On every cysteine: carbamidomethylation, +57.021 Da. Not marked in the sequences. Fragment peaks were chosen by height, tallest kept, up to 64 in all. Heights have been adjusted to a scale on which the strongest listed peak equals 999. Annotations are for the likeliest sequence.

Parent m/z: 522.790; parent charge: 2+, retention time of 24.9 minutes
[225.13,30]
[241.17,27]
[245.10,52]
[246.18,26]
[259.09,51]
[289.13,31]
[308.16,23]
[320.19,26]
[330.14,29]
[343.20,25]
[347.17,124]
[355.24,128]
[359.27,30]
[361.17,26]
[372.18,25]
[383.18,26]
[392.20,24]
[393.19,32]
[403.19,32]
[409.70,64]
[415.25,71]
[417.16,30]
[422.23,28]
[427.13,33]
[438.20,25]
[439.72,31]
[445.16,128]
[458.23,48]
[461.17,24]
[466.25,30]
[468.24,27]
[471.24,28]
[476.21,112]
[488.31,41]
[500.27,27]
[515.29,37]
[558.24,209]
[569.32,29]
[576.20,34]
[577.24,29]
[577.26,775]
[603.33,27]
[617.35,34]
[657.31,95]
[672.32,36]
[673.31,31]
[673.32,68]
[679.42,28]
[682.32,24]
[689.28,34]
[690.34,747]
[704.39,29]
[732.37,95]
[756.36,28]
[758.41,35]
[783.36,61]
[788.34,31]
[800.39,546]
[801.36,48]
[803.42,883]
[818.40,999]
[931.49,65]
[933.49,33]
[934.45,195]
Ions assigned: y5²⁺ at 289.13, y3-NH3 at 330.14, int. QLT at 343.20, y3 at 347.17, b3 at 355.24, y7²⁺ at 409.70, y8²⁺ at 466.25, y4 at 476.21, y5 at 577.26, y6-H2O at 672.32, y6-NH3 at 673.32, y6 at 690.34, y7-H2O at 800.39, y7 at 818.40, y8 at 931.49
Interpretation: LIQLTEDGR
Probability correct: 99%
Modifications: none | Chemical formula: C44H77N13O16 | Cleavages seen: 6 of 8 | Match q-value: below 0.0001 | Species: Brucella abortus | Neutral mass: 1043.565 Da | Stretches of unproven order: D7-R9

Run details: The material is from Brucella abortus. Experimental condition: material: cell lysate; extract: Strep-tag affinity pull-down of MpcA (MagStrep XT beads). Proteins were cut into peptides with trypsin. The experiment used timsTOF Pro as its mass spectrometer.